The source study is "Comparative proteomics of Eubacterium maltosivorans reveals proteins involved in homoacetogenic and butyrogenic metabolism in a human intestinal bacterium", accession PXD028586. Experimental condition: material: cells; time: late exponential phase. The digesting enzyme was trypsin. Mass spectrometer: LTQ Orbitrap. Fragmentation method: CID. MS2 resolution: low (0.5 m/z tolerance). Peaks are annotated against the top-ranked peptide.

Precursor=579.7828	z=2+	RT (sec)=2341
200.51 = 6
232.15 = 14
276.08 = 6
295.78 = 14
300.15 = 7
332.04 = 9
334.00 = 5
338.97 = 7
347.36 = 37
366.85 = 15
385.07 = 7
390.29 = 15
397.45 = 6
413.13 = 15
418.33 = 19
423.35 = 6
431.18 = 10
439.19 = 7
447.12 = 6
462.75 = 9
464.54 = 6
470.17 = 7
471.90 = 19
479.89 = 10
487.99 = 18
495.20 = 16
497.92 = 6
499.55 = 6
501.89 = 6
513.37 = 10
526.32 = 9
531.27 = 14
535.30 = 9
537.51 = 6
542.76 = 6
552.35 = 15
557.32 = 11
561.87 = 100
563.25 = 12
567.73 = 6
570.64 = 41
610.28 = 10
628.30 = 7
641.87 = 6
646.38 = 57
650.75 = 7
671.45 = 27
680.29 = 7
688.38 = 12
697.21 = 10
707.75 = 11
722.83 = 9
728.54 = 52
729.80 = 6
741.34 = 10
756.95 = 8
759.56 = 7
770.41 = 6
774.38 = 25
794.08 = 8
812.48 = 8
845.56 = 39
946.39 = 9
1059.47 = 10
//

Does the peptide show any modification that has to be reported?
None.

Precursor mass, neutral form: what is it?
Applying (m/z − 1.00728) × 2 yields 1157.551 Da.

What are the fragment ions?
232.15 y2, 347.36 y3, 418.33 y4, 531.27 y5, 646.38 y6, 774.38 y7, 845.56 y8, 423.35 y8++, 479.89 y9++, 385.07 b4, 513.37 b5, 741.34 b7, 812.48 b8, 495.20 b5-H2O, 610.28 b6-H2O, 570.64 prec-H2O++

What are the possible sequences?
EAIAQDLADGR
Est. probability: 90%

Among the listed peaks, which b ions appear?
b4, b5, b7 and b8.